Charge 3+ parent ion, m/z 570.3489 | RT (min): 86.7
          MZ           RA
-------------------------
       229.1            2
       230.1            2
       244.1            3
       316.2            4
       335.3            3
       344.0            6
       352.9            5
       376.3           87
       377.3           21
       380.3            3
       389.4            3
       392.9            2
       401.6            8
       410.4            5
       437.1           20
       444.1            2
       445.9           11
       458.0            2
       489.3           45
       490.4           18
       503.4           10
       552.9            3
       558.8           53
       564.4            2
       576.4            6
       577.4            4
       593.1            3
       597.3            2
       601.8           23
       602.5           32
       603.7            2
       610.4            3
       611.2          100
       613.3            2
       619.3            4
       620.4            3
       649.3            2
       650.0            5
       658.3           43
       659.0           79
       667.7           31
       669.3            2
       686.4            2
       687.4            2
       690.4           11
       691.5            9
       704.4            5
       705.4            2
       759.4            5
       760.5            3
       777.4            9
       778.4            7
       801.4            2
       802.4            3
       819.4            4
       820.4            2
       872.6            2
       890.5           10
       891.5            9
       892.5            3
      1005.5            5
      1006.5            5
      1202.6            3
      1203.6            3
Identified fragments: 376.3 is y1 +K[TMT6plex], 489.3 is y2 +L, 576.4 is y3 +S, 704.4 is y4 +Q, 819.4 is y5 +D, 410.4 is y5^2, 602.5 is y9^2, 659.0 is y10^2 +L, 619.3 is b3 +[TMT6plex]-YLL, 690.4 is b4 +A, 777.4 is b5 +S, 890.5 is b6 +L, 445.9 is b6^2, 1005.5 is b7 +D, 503.4 is b7^2, 611.2 is b9^2 +QS, 667.7 is b10^2 +L, 686.4 is y4-H2O, 801.4 is y5-H2O, 802.4 is y5-NH3, 759.4 is b5-H2O, 380.3 is b5-H2O^2, 437.1 is b6-H2O^2, 1202.6 is b9-H2O, 601.8 is b9-H2O^2, 401.6 is y5-NH3^2 or y5-H2O^2, 377.3 is y1 M+1, 490.4 is y2 M+1, 705.4 is y4 M+1, 820.4 is y5 M+1
Best candidate: [TMT6plex]-YLLASLDQSLK[TMT6plex], probability 0.99
Modified residues: a TMT 6/10/11-plex tag on the N-terminus and a TMT 6/10/11-plex tag on K11; Elemental formula: C73[13C]8H135N15[15N]2O22; Intensity explained: 73%; Cleavages seen: 10 of 10; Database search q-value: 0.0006; Source protein: L-glyceraldehyde 3-phosphate reductase (gpr, Q8X529); Residues: 115-125; Taxon: Escherichia coli; Order not fixed by the main ion series: none

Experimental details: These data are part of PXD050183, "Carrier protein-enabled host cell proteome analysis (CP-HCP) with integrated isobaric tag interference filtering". Material from Escherichia coli was analysed. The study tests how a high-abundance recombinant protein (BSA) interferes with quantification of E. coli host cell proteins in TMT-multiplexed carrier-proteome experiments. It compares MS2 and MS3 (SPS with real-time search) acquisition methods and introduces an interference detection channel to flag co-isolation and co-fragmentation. Sample conditions: strain: DH5-alpha; material: cell lysate digest; medium: LB broth. Proteins were proteolysed with trypsin. MS2 spectra: CID, acquired on Orbitrap Fusion. The fragment scans are low resolution (about ±0.5 m/z).